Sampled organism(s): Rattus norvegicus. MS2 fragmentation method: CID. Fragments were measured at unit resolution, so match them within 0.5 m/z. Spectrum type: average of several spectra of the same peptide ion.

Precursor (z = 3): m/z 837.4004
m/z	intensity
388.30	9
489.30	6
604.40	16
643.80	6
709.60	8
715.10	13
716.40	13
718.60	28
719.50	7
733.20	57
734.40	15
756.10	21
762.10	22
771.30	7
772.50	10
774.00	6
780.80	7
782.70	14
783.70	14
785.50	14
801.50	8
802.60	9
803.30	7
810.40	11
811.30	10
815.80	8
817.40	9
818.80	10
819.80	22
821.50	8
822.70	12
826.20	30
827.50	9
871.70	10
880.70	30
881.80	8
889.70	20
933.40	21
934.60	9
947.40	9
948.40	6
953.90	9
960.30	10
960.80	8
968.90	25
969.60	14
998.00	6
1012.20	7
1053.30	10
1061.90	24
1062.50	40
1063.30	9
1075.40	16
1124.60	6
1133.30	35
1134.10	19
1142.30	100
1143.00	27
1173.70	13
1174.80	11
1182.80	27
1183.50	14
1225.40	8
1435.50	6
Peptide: NIC(+57.02)WGTQSKPLYETVEDNEVK, firm
Chemical formula: C109H168N28O38S | Order not fixed by the main ion series: N1-I2, G5-Q7, P10-L11, T14-V15, N18-E19
Fragment annotation:
b_3: 388.30
y_4: 489.30
y_5 or y_10-H2O(2+): 604.40
b_11(2+): 643.80
y_12(2+): 718.60
y_6: 733.20
y_13(2+): 782.70
y_14(2+): 826.20
b_15(2+) or y_15(2+): 889.70
y_8: 933.40
y_8 M+1: 934.60
b_8: 947.40
b_8 M+1: 948.40
b_16(2+): 953.90
y_17(2+): 968.90
y_18(2+): 1061.90
y_9: 1062.50
y_9 M+1: 1063.30
b_9: 1075.40
b_19(2+): 1133.30
y_19(2+): 1142.30
b_20-H2O(2+): 1173.70
b_20(2+): 1182.80
y_10: 1225.40
y_12: 1435.50